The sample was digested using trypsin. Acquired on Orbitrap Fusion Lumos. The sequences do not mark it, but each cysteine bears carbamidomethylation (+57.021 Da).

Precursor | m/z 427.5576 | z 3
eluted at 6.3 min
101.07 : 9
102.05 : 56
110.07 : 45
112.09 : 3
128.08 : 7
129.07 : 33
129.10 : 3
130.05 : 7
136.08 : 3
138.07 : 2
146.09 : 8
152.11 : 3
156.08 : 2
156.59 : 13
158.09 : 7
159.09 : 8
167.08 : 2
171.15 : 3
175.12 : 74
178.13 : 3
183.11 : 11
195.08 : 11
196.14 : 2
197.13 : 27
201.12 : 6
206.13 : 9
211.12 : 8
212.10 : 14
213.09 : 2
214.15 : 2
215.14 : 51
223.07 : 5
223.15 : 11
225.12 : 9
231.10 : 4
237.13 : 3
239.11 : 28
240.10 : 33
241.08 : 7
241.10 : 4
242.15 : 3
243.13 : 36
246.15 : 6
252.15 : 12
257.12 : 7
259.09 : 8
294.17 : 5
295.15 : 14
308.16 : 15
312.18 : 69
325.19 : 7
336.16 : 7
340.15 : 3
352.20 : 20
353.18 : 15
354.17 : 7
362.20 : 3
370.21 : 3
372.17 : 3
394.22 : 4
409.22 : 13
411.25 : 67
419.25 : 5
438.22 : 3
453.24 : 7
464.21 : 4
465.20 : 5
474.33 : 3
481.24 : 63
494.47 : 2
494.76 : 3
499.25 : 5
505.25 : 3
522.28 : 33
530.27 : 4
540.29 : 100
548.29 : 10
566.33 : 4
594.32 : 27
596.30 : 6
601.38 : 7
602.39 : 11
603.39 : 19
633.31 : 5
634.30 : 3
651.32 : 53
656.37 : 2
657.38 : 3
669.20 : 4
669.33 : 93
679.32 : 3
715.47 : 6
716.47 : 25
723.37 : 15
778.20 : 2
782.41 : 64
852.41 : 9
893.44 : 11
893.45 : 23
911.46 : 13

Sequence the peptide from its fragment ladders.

Since the precursor at m/z 427.5576 has charge 3+, its neutral mass is 1279.651 Da.

y series, read from the C-terminus, beginning at water plus a proton (19.018):
y1 175.12: +156.10 = R
y2 312.18: +137.06 = H
y3 411.25: +99.07 = V
y4 540.29: +129.04 = E
y5 669.33: +129.04 = E
y6 782.41: +113.08 = L/I
y7 911.46: +129.05 = E
Remainder from the last y ion to MH+: 369.20 = a stretch of undetermined residues

The b series goes from the N-terminus, and its starting value is a proton (1.007):
b2 257.12: +256.11 = a mass that would fit Q + Q
b3 370.21: +113.09 = L/I
b4 499.25: +129.04 = E

Partial sequence: [gap 256.11]LELEEVHR. Leu and Ile weigh the same, so both are written L.

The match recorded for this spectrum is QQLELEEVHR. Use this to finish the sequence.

- QQ: calculated 256.117, observed 256.11
Its calculated mass is 1279.652 Da, and the precursor gives 1279.651.

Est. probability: 99%
Ions assigned: 540.29 = y4 | 669.33 = y5 | 175.12 = y1 | 312.18 = y2 | 411.25 = y3 | 782.41 = y6 | 481.24 = b4-18 | 102.05 = immonium E | 651.32 = y5-18 | 215.14 = internal LE-28 | 110.07 = immonium H | 243.13 = internal LE | 522.28 = y4-18 | 240.10 = b2-17 | 239.11 = b2-18 | 594.32 = b5-18 | 893.45 = y7-18 | 352.20 = b3-18 | 723.37 = b6-18 | 353.18 = b3-17 | 295.15 = y2-17 | 911.46 = y7 | 156.59 = y2^2+ | 225.12 = internal LE-18 | 206.13 = y3^2+ | 852.41 = b7-18 | 101.07 = a1 | 259.09 = internal EE | 257.12 = b2 | 158.09 = y1-17 | 241.08 = internal EE-18 | 294.17 = y2-18 | 499.25 = b4 | 231.10 = internal EE-28 | 394.22 = y3-17 | 237.13 = internal VH | 372.17 = internal ELE | 242.15 = internal QL | 370.21 = b3 | 112.09 = immonium R-17 | 214.15 = internal QL-28